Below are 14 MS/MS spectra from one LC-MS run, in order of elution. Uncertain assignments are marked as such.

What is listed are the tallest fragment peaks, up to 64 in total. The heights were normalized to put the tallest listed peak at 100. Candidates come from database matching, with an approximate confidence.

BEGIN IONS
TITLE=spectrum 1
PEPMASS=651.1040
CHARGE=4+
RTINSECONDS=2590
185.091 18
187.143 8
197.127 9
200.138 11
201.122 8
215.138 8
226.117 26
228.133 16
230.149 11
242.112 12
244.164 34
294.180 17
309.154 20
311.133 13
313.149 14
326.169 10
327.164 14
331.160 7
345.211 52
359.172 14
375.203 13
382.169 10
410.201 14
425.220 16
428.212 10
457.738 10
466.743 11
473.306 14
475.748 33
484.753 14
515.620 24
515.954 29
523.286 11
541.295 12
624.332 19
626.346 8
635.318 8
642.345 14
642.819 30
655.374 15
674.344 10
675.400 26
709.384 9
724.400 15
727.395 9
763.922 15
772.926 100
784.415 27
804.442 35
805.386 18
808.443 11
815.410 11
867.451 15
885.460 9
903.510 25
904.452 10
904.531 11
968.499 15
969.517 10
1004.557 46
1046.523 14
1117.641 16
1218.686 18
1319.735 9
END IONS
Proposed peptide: GTTAKPVETTAPGATTLTVETTKPTK
Confidence: 75%
Peak assignments: 187.143 [int TL-CO], 197.127 [int PV], 200.138 [int AK], 201.122 [int TV], 215.138 [int TL], 226.117 [int APG], 230.149 [y2-H2O], 242.112 [b3-H2O], 313.149 [b4-H2O], 326.169 [int PVE], 327.164 [int TAPG], 331.160 [b4], 345.211 [y3], 428.212 [int PGATT], 473.306 [y4], 484.753 [b10-H2O^2+], 515.620 [y15^3+], 515.954 [y15^3+ M+1], 541.295 [int PGATTL], 655.374 [b7], 675.400 [y6], 724.400 [y14^2+], 763.922 [y15-H2O^2+], 772.926 [y15^2+], 784.415 [b8], 804.442 [y7], 808.443 [y16^2+], 867.451 [b9-H2O], 885.460 [b9], 903.510 [y8], 968.499 [b10-H2O], 1004.557 [y9], 1117.641 [y10], 1218.686 [y11], 1319.735 [y12]

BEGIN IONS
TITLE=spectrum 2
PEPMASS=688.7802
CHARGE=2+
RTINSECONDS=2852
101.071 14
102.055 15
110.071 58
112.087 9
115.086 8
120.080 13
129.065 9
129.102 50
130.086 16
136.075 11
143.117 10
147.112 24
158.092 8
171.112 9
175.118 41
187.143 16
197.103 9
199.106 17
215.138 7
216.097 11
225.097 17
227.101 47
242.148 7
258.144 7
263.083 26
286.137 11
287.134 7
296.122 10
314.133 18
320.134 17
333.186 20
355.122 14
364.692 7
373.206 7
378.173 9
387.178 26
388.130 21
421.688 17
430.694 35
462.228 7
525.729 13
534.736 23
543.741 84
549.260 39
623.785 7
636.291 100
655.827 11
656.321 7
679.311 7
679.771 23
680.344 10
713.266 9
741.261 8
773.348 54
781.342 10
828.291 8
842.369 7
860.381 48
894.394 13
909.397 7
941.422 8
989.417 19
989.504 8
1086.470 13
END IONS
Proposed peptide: C(pyrocam)FPESHSSEASR
Confidence: 75%
Peak assignments: 102.055 [imm(E)], 110.071 [imm(H)], 112.087 [imm(R-NH3)], 120.080 [imm(F)], 158.092 [y1-NH3], 175.118 [y1], 197.103 [int SH-CO], 199.106 [int PE-CO], 225.097 [int SH], 227.101 [int PE], 263.083 [a2], 296.122 [int PES-H2O], 314.133 [int PES], 333.186 [y3], 378.173 [y7-H2O^2+], 387.178 [y7^2+], 388.130 [b3], 421.688 [y8-H2O^2+], 430.694 [y8^2+], 462.228 [y4], 534.736 [y10-H2O^2+], 543.741 [y10^2+], 549.260 [y5], 636.291 [y6], 679.771 [precursor-H2O^2+], 713.266 [a6], 741.261 [b6], 773.348 [y7], 828.291 [b7], 842.369 [y8-H2O], 860.381 [y8], 989.417 [y9], 1086.470 [y10]

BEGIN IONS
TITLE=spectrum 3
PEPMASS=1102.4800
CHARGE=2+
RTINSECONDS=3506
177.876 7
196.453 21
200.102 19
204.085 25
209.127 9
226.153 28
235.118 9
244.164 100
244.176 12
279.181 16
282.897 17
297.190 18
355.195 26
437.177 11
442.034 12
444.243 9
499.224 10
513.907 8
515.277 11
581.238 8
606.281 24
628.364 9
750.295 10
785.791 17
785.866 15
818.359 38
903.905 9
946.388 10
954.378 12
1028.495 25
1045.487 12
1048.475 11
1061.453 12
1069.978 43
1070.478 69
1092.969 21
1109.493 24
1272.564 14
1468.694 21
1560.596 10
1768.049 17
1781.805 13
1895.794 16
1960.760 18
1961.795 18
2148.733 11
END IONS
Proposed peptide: KPAPEEEM(ox)DDC(cam)DAALAAEPK via the M+1 peak
Confidence: 90%
Mods: oxidation on M8 and carbamidomethylation on C11; Theoretical neutral mass: 2201.9457 Da; Bond coverage: 7 of 19; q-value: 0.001; Source protein: Eukaryotic translation elongation factor 1 gamma (EEF1G, A0A671VRW6)
Peak assignments: 209.127 [b2-NH3], 226.153 [b2], 244.164 [y2], 279.181 [b3-H2O], 297.190 [b3], 355.195 [y3-H2O], 444.243 [y4], 515.277 [y5], 628.364 [y6], 1045.487 [y10], 1069.978 [precursor-CH4SO^2+], 1070.478 [precursor-CH4SO^2+ M+1], 1092.969 [precursor-H2O^2+], 1895.794 [b18-CH4SO], 1960.760 [y18-NH3]

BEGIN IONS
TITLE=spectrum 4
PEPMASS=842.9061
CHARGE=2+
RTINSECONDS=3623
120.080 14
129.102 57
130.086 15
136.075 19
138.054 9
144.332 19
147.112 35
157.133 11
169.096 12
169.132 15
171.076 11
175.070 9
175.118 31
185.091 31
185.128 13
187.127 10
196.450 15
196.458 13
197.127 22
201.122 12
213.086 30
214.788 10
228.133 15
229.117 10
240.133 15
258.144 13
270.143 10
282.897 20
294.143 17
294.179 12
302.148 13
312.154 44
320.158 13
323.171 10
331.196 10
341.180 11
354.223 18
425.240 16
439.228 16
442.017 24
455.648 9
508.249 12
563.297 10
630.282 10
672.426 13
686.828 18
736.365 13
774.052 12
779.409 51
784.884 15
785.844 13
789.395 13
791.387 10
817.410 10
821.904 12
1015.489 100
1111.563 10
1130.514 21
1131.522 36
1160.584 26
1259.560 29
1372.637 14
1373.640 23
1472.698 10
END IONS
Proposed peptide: DPVLEDPEHNVYTR via the M+1 peak
Confidence: 99%
Mods: none; Theoretical neutral mass: 1682.7900 Da; Bond coverage: 9 of 13; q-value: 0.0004; Source protein: 5'-AMP-activated protein kinase subunit gamma-1 (PRKAG1, A0A671TI77)
Peak assignments: 136.075 [imm(Y)], 175.118 [y1], 185.091 [a2], 213.086 [b2], 294.143 [b3-H2O], 312.154 [b3], 425.240 [b4], 439.228 [y3], 508.249 [y8^2+], 630.282 [y10^2+], 686.828 [y11^2+], 736.365 [y12^2+], 784.884 [y13^2+], 789.395 [y6], 1015.489 [y8], 1130.514 [y9], 1131.522 [y9 M+1], 1259.560 [y10], 1372.637 [y11], 1373.640 [y11 M+1]

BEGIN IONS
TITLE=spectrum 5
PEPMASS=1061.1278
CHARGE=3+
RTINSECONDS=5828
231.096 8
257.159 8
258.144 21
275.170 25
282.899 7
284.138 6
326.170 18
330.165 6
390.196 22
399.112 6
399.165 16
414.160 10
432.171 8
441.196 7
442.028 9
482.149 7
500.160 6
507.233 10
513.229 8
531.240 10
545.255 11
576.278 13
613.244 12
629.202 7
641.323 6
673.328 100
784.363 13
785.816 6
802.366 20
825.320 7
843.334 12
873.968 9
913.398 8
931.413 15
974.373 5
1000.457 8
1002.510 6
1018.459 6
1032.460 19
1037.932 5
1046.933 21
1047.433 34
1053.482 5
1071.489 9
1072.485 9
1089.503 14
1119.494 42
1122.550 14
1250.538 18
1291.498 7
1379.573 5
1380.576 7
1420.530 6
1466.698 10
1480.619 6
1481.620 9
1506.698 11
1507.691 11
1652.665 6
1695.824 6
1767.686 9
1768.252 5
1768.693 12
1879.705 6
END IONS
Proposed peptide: ISNTEVSESAAPVEN(deam)GDTEMSTEEPWDQK
Confidence: 95%
Mods: deamidation on N15; Theoretical neutral mass: 3180.3565 Da; Error: +1.6 ppm; Bond coverage: 16 of 28; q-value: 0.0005; Source protein: G1 to S phase transition 1, like (gspt1l, A0A671V5N6)
Peak assignments: 231.096 [int TE], 257.159 [y2-H2O], 258.144 [y2-NH3], 275.170 [y2], 284.138 [int PW], 326.170 [int PVE], 330.165 [int TEV], 390.196 [y3], 399.165 [int PWD], 432.171 [int SNTE], 441.196 [int PVEN(deam)], 545.255 [b5], 576.278 [y4], 613.244 [int PVEN(deam)GD], 673.328 [y5], 784.363 [y6-H2O], 802.366 [y6], 913.398 [y7-H2O], 931.413 [y7], 1000.457 [b10-H2O], 1018.459 [b10], 1032.460 [y8], 1037.932 [y18-H2O^2+], 1046.933 [y18^2+], 1047.433 [y18^2+ M+1], 1071.489 [b11-H2O], 1072.485 [b11-NH3], 1089.503 [b11], 1119.494 [y9], 1250.538 [y10], 1379.573 [y11], 1380.576 [y11 M+1], 1480.619 [y12], 1481.620 [y12 M+1], 1652.665 [y14], 1767.686 [y15], 1768.693 [y15 M+1], 1879.705 [y16-NH3]

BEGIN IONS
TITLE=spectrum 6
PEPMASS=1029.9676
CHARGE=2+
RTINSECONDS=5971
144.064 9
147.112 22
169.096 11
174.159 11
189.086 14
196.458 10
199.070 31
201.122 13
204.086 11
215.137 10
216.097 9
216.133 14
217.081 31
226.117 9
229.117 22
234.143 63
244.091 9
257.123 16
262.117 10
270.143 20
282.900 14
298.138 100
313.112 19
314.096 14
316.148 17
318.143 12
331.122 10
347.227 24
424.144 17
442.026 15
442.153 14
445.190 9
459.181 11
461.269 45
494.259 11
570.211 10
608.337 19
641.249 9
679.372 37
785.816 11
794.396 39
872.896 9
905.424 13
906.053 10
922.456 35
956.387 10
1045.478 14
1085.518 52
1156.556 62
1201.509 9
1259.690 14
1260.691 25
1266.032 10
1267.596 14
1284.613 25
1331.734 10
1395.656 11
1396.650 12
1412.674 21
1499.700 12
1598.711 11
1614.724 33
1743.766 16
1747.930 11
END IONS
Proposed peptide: DTVEN(deam)SQQAYQDAFNISK
Confidence: 99%
Mods: deamidation on N5; Theoretical neutral mass: 2057.9178 Da; Error: +1.4 ppm; Bond coverage: 16 of 17; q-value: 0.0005; Source protein: Tyrosine 3-monooxygenase/tryptophan 5-monooxygenase activation protein beta (YWHAB, A0A671UQC4)
Peak assignments: 147.112 [y1], 189.086 [a2], 199.070 [b2-H2O], 201.122 [int TV], 216.097 [int SQ], 216.133 [y2-H2O], 217.081 [b2], 229.117 [int VE], 234.143 [y2], 244.091 [int QD], 257.123 [int QQ], 262.117 [int FN], 298.138 [b3-H2O], 313.112 [int N(deam)SQ-H2O], 316.148 [b3], 331.122 [int N(deam)SQ], 347.227 [y3], 445.190 [b4], 459.181 [int N(deam)SQQ], 461.269 [y4], 608.337 [y5], 679.372 [y6], 794.396 [y7], 905.424 [y8-NH3], 922.456 [y8], 956.387 [b9-H2O], 1085.518 [y9], 1156.556 [y10], 1267.596 [y11-NH3], 1284.613 [y11], 1395.656 [y12-NH3], 1396.650 [y12-NH3 M+1], 1412.674 [y12], 1499.700 [y13], 1614.724 [y14], 1743.766 [y15]

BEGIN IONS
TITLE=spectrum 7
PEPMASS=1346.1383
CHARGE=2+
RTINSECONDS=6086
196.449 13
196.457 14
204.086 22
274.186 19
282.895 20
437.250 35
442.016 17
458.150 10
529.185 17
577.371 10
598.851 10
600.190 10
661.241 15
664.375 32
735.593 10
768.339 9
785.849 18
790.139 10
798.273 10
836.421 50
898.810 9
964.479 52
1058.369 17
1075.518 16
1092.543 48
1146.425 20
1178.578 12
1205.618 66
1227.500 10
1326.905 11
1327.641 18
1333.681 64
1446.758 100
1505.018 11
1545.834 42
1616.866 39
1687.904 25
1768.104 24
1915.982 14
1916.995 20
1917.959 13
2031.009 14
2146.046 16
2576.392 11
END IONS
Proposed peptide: TGSDNADN(deam)GGNAAVLQLQQGDQVYVR
Confidence: 95%
Mods: deamidation on N8; Theoretical neutral mass: 2690.2532 Da; Error: +3.3 ppm; Bond coverage: 15 of 25; Source protein: Complement C1q-like protein 4 (LOC115589661, A0A671VX03)
Peak assignments: 274.186 [y2], 437.250 [y3], 458.150 [b5-NH3], 529.185 [b6-NH3], 661.241 [b7], 664.375 [y5], 836.421 [y7], 964.479 [y8], 1058.369 [b12-NH3], 1075.518 [y9-NH3], 1092.543 [y9], 1146.425 [b13], 1205.618 [y10], 1333.681 [y11], 1446.758 [y12], 1545.834 [y13], 1616.866 [y14], 1687.904 [y15], 1915.982 [y18], 1916.995 [y18 M+1], 2031.009 [y19], 2146.046 [y20]

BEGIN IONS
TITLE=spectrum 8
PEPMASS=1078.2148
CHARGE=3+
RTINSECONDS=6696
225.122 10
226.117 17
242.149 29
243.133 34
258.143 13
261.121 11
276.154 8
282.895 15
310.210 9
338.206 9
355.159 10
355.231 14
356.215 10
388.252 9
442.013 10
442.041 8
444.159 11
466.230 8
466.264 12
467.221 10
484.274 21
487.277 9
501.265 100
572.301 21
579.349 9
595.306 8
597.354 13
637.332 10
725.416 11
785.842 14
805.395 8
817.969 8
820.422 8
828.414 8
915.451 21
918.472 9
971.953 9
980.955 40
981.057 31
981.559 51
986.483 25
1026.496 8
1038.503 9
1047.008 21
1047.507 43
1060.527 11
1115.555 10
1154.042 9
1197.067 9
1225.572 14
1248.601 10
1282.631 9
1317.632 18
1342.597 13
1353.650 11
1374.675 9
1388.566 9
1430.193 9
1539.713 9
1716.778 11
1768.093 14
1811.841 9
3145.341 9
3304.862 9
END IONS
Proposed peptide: ELLQIAGISPHGNALGASMQQQASQQAPQEK via the M+2 peak
Confidence: 90%
Mods: none; Theoretical neutral mass: 3229.6150 Da; Bond coverage: 13 of 30; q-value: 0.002; Source protein: Caseinolytic mitochondrial matrix peptidase chaperone subunit X (CLPX, A0A671V912)
Peak assignments: 225.122 [b2-H2O], 226.117 [int PQ], 242.149 [int LQ], 243.133 [b2], 258.143 [y2-H2O], 276.154 [y2], 338.206 [b3-H2O], 355.159 [int PQE], 355.231 [int LLQ], 356.215 [b3], 466.264 [b4-H2O], 484.274 [b4], 501.265 [y4], 572.301 [y5], 579.349 [b5-H2O], 597.354 [b5], 725.416 [b7], 828.414 [y7], 915.451 [y8], 986.483 [y9], 1197.067 [y23^2+], 1225.572 [y11-NH3], 1317.632 [y26^2+], 1353.650 [y12-NH3], 1716.778 [y16], 1811.841 [y17-H2O]

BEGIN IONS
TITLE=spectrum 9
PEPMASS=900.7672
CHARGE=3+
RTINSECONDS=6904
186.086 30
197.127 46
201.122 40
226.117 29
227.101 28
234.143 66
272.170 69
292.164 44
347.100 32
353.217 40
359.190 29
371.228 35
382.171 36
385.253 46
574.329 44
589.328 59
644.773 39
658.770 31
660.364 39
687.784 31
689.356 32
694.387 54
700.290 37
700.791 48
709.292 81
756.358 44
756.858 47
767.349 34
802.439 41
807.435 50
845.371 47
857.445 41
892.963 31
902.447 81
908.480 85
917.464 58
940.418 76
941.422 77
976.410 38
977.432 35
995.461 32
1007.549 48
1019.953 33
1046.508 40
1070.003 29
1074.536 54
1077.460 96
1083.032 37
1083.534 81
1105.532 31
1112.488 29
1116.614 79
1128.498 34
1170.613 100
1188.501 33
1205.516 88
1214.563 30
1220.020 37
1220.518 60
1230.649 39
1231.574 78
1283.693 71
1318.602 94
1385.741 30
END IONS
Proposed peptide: C(cam)TYKPTMEGQ(-nh3)HTIYVTFAGGQISK
Confidence: 30%
Peak assignments: 186.086 [int AGG], 234.143 [y2], 589.328 [y6], 658.770 [b11^2+], 660.364 [y7], 700.290 [b12-H2O^2+], 700.791 [b12-H2O^2+ M+1], 709.292 [b12^2+], 807.435 [y8], 908.480 [y9], 1007.549 [y10], 1170.613 [y11], 1283.693 [y12]

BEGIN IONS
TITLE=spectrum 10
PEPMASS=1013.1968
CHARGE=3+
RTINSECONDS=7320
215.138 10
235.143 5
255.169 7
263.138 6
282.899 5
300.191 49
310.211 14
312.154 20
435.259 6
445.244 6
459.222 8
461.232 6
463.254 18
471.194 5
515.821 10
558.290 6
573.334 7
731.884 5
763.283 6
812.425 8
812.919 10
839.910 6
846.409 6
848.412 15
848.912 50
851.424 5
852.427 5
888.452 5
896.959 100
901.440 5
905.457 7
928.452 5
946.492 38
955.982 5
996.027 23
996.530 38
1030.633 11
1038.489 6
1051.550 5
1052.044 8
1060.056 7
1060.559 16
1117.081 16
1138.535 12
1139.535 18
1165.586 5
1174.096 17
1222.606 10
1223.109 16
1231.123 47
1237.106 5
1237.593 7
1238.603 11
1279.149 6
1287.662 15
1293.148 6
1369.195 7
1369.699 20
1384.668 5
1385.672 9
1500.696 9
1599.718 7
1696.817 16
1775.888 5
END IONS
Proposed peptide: SLVYINNNQVVPAYSNDDLRITTTGIR via the M+1 peak
Confidence: 90%
Mods: none; Theoretical neutral mass: 3035.5676 Da; Bond coverage: 12 of 26; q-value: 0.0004
Peak assignments: 215.138 [int IT], 235.143 [int VY-CO], 263.138 [int VY], 300.191 [b3], 435.259 [a4], 445.244 [b4-H2O], 463.254 [b4], 471.194 [int NNNQ], 515.821 [y9^2+], 573.334 [y10^2+], 812.919 [y14^2+], 888.452 [y16-NH3^2+], 896.959 [y16^2+], 901.440 [b8-NH3], 946.492 [y17^2+], 996.027 [y18^2+], 996.530 [y18^2+ M+1], 1030.633 [y9], 1051.550 [y19-NH3^2+], 1052.044 [y19-NH3^2+ M+1], 1060.056 [y19^2+], 1060.559 [y19^2+ M+1], 1117.081 [y20^2+], 1165.586 [y21-NH3^2+], 1174.096 [y21^2+], 1222.606 [y22-NH3^2+], 1223.109 [y22-NH3^2+ M+1], 1231.123 [y22^2+], 1237.106 [b22-NH3^2+], 1279.149 [y23-NH3^2+], 1287.662 [y23^2+], 1369.195 [y24^2+], 1369.699 [y24^2+ M+1], 1775.888 [y16-NH3]

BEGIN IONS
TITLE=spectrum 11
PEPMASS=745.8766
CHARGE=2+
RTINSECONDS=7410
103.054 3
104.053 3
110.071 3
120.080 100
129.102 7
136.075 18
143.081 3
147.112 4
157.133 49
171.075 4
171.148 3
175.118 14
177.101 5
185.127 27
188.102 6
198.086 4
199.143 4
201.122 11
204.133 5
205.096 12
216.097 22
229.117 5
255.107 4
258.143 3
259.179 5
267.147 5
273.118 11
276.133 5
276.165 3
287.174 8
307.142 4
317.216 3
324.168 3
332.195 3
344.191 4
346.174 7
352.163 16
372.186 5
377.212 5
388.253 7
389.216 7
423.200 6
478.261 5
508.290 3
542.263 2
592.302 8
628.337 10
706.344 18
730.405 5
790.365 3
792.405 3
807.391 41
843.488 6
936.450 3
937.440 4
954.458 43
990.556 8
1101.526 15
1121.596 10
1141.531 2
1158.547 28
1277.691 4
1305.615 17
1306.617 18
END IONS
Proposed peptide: AIFGFFTNNTTTR via the M+1 peak
Confidence: 99%
Mods: none; Theoretical neutral mass: 1488.7361 Da; Bond coverage: 11 of 12; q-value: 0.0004; Source protein: 26S proteasome non-ATPase regulatory subunit 3 (PSMD3, A0A671WHM3)
Peak assignments: 120.080 [imm(F)], 157.133 [a2], 175.118 [y1], 177.101 [int FG-CO], 185.127 [b2], 188.102 [int TN-CO], 198.086 [int TN-H2O], 205.096 [int FG], 216.097 [int TN], 276.165 [y2], 332.195 [b3], 352.163 [int FGF], 377.212 [y3], 389.216 [b4], 478.261 [y4], 542.263 [y9-H2O^2+], 592.302 [y5], 706.344 [y6], 790.365 [y7-NH3], 807.391 [y7], 936.450 [y8-H2O], 937.440 [y8-NH3], 954.458 [y8], 1101.526 [y9], 1141.531 [y10-NH3], 1158.547 [y10], 1305.615 [y11], 1306.617 [y11 M+1]

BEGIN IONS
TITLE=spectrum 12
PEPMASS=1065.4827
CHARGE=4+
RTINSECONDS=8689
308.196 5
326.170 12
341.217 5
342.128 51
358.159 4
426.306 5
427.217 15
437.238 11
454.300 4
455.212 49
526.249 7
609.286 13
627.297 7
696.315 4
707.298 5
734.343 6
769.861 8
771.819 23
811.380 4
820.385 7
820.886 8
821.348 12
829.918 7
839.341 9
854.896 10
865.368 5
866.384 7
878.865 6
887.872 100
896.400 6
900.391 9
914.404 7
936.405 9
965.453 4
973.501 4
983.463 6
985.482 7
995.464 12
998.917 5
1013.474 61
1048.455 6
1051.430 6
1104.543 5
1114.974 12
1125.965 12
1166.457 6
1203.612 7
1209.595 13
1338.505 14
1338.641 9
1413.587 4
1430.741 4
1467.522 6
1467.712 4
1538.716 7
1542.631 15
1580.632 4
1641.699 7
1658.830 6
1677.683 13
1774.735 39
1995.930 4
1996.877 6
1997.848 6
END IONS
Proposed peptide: LGLGIDDDDVPVEEATSTSVP(ox)DEIPPLEGDDDASRMEEVD via the M+1 peak
Confidence: 90%
Mods: oxidation on P21; Theoretical neutral mass: 4256.8802 Da; Bond coverage: 15 of 39
Peak assignments: 308.196 [int IPP], 326.170 [int PVE], 341.217 [b4], 358.159 [int VEE], 426.306 [a5], 437.238 [int EIPP], 454.300 [b5], 455.212 [int PVEE], 526.249 [int PVEEA], 609.286 [int PPLEGD], 627.297 [int PVEEAT], 839.341 [y15^2+], 865.368 [y7], 878.865 [y16-H2O^2+], 887.872 [y16^2+], 896.400 [b9-H2O], 914.404 [b9], 936.405 [y8], 985.482 [a10], 995.464 [b10-H2O], 1013.474 [b10], 1051.430 [y9], 1166.457 [y10], 1209.595 [b12], 1338.505 [y12], 1338.641 [b13], 1538.716 [b15], 1580.632 [y14], 1677.683 [y15], 1774.735 [y16], 1995.930 [b20-H2O]

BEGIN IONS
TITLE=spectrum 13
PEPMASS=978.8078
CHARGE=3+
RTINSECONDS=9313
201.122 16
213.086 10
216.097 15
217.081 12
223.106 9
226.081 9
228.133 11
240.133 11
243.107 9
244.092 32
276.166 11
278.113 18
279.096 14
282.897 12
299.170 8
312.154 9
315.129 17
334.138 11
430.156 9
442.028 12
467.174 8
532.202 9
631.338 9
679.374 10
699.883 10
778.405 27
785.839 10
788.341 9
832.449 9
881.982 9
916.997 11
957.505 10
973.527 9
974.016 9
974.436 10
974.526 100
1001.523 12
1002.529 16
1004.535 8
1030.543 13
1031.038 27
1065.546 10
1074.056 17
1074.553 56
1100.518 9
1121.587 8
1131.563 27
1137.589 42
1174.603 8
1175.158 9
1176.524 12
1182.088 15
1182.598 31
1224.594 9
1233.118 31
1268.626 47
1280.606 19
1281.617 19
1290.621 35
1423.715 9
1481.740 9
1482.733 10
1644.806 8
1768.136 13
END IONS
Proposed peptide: NEADTASVVSMALYNVMYPVFNQLEK via the M+1 peak
Confidence: 99%
Mods: none; Theoretical neutral mass: 2932.3987 Da; Bond coverage: 13 of 25; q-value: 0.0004; Source protein: Programmed cell death 10a (PDCD10, A0A671Y9F4)
Peak assignments: 216.097 [a2], 226.081 [b2-H2O], 244.092 [b2], 315.129 [b3], 430.156 [b4], 631.338 [y5], 778.405 [y6], 788.341 [b8], 957.505 [y8-NH3], 974.436 [b10], 974.526 [y8], 1137.589 [y9], 1176.524 [b12], 1268.626 [y10], 1481.740 [y12], 1482.733 [y12 M+1], 1644.806 [y13]

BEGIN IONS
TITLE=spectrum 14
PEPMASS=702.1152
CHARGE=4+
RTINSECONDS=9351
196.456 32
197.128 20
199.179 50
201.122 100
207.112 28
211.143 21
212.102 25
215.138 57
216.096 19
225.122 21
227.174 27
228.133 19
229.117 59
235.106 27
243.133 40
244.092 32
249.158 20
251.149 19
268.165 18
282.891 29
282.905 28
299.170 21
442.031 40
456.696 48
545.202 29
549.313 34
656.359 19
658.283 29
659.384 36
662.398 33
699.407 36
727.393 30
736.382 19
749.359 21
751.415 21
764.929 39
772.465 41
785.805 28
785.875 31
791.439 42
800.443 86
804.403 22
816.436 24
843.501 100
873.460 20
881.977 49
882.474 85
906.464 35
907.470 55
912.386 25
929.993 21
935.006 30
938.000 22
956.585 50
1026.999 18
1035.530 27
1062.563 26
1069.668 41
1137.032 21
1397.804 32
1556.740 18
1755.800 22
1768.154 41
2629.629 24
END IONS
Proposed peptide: PNMSDLGQSLYAMAEQLIALENRLK
Confidence: 99%
Mods: none; Theoretical neutral mass: 2804.4201 Da; Error: +4.1 ppm; Bond coverage: 12 of 24; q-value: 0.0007; Source protein: Complement C1q-like protein 4 (LOC115589657, A0A671W0R3)
Peak assignments: 212.102 [b2], 299.170 [int LGQ], 545.202 [b5], 658.283 [b6], 659.384 [y5], 699.407 [y12^2+], 764.929 [y13^2+], 772.465 [y6], 791.439 [y14-H2O^2+], 800.443 [y14^2+], 843.501 [y7], 873.460 [y15-NH3^2+], 881.977 [y15^2+], 882.474 [y15^2+ M+1], 912.386 [b9-H2O], 956.585 [y8], 1069.668 [y9], 1397.804 [y12]

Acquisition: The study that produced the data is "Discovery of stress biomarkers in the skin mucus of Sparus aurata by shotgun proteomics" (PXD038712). Sample source (organism): Sparus aurata. Experimental condition: material: skin mucus; treatment: hypoxia. Proteins were digested with trypsin. The experiment used Q Exactive as its mass spectrometer.